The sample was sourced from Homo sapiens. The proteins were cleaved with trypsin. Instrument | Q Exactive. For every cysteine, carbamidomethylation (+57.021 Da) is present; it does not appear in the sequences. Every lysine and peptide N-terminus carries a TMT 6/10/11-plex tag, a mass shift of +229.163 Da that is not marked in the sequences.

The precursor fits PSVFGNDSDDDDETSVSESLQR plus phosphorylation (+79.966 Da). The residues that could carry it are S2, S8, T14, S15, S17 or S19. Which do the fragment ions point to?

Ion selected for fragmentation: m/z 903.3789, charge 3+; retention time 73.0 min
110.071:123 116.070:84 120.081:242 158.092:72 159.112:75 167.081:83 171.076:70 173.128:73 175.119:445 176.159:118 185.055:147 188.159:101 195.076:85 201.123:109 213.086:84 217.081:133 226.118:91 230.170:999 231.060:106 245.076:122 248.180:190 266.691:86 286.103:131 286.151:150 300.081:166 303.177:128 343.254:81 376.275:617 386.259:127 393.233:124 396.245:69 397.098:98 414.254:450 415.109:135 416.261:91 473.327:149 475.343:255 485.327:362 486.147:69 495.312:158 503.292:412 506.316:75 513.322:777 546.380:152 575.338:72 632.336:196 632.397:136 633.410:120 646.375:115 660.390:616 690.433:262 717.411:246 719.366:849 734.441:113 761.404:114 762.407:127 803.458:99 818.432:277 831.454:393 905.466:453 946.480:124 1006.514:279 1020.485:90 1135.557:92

The modification is placed on S8, which gives PSVFGNDS(+79.97)DDDDETSVSESLQR. Agreement with b2 at 414.254, b3 at 513.322 and b4 at 660.390 is found for S8 but not for S2. With the modification on S8 there is a fit to y9 at 1006.514 and y10 at 1135.557; with it on T14 there is not. Evidence: y8 at 905.466, y9 at 1006.514 and y10 at 1135.557. Fits S8. Does not fit S15.

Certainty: 0.99
Matched peaks: {"y1": 175.119, "y2": 303.177, "y3": 416.261, "y4": 503.292, "y5": 632.336, "y6": 719.366, "y7": 818.432, "y8": 905.466, "y9": 1006.514, "y10": 1135.557, "b2": 414.254, "b3": 513.322, "b4": 660.390, "b5": 717.411, "b6": 831.454, "b7": 946.480, "y1-NH3": 158.092, "y2-NH3": 286.151, "b2-H2O": 396.245, "b3-H2O": 495.312, "a2": 386.259, "a3": 485.327, "a4": 632.397, "a6": 803.458, "SL-CO internal": 173.128, "SL internal": 201.123, "SE internal": 217.081, "DD internal": 231.060, "DE internal": 245.076, "imm. F": 120.081, "tag ion": 230.170}